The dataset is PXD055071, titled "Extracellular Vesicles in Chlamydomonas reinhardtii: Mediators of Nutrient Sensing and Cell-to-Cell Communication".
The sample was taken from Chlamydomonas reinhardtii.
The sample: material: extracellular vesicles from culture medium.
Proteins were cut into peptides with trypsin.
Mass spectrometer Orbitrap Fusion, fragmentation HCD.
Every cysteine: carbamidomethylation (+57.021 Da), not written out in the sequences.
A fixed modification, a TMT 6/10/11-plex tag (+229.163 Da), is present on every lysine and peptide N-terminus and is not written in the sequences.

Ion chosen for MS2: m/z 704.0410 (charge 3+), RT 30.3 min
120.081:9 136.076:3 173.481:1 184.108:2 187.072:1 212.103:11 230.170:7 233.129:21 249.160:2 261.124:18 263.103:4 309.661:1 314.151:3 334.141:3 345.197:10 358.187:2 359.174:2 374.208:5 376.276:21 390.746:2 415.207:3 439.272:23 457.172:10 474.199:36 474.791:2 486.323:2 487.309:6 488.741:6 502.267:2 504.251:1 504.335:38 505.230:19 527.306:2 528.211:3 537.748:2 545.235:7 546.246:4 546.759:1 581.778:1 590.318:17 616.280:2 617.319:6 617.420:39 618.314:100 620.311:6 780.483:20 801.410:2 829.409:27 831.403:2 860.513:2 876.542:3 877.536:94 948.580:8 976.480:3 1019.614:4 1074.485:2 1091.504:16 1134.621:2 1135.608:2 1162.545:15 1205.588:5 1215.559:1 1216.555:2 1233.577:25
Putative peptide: N(+0.98)CIPNFDAAPYLQK
Probability correct: 99%
Other candidates: none in contention
Formula: C90[13C]8H150N20[15N]2O27S
Error: +1.9 ppm
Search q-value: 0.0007
Protein match: Uncharacterized protein (CHLRE_12g554100v5, A0A2K3D5Y3)
Protein positions: 86-99
Measured neutral mass: 2109.101 Da
Fragment annotation: 618.314 b3, 877.536 y5, 617.420 y3, 504.335 y2, 474.199 int(PNFD), 829.409 b5, 1233.577 b9, 439.272 y5++, 233.129 int(PY-CO), 376.276 y1, 780.483 y4, 505.230 b2, 261.124 int(PY), 590.318 a3, 1091.504 b7, 1162.545 b8, 212.103 int(PN), 345.197 b1, 120.081 imm. F, 948.580 y6, 545.235 int(PNFDA), 230.170 intact tag, 487.309 y2-NH3, 374.208 int(PYL), 1205.588 a9, 263.103 int(FD), 1019.614 y7, 976.480 b6, 136.076 imm. Y, 334.141 int(FDA), 359.174 int(PNF), 860.513 y5-NH3, 184.108 int(PN-CO), 1074.485 b7-NH3, 801.410 a5, 474.791 y6++, 502.267 int(PYLQ), 1216.555 b9-NH3, 486.323 y2-H2O, 390.746 y4++, 1215.559 b9-H2O, 187.072 int(DA)